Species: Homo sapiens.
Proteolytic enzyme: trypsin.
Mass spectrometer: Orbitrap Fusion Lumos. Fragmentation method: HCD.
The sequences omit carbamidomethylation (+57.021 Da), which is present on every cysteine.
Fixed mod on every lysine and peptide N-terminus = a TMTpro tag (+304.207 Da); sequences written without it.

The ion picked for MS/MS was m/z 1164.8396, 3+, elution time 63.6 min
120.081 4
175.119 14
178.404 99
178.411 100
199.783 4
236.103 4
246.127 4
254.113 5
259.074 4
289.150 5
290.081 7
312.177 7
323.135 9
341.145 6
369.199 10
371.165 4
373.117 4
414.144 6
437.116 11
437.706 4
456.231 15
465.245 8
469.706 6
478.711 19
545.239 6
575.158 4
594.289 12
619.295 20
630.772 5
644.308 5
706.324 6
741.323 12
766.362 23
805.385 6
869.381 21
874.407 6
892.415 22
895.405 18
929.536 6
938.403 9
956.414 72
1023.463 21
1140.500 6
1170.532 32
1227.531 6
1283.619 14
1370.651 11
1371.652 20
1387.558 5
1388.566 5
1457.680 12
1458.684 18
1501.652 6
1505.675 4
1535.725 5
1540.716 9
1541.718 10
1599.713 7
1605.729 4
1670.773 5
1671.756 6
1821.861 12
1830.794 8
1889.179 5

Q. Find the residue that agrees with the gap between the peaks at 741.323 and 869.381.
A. Subtraction gives 128.058, which matches the residue mass of glutamine (Q) (128.059).

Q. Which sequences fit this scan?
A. CEM[Oxidation]QSPSSCLVCEM[Oxidation]SSLFQEFYSGHR
Match confidence: very strong
Other candidates: -

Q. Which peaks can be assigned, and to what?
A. y1 = 175.119, y2 = 312.177, y3 = 369.199, y4 = 456.231, y5 = 619.295, y6 = 766.362, y7 = 895.405, y8 = 1023.463, y9 = 1170.532, y10 = 1283.619, y11 = 1370.651, y12 = 1457.680, b1 = 465.245, b2 = 594.289, b3 = 741.323, b4 = 869.381, b5 = 956.414, b7 = 1140.500, b8 = 1227.531, b9 = 1387.558, b11 = 1599.713, y13-CH4SO = 1540.716, b4-CH4SO = 805.385, b5-CH4SO = 892.415, b5-H2O = 938.403, CE internal = 290.081, CEM[Oxidation] internal = 437.116, PSSCL internal = 545.239, PSSCLV internal = 644.308, Imm-F = 120.081, b9 iso1 = 1388.566, y12 iso1 = 1458.684, y13-CH4SO iso1 = 1541.718

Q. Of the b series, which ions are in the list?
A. b1, b2, b3, b4, b5, b7, b8, b9 and b11.

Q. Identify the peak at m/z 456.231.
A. The peak at m/z 456.231 comes from y4, that is, the last 4 residues (SGHR), charge 1+.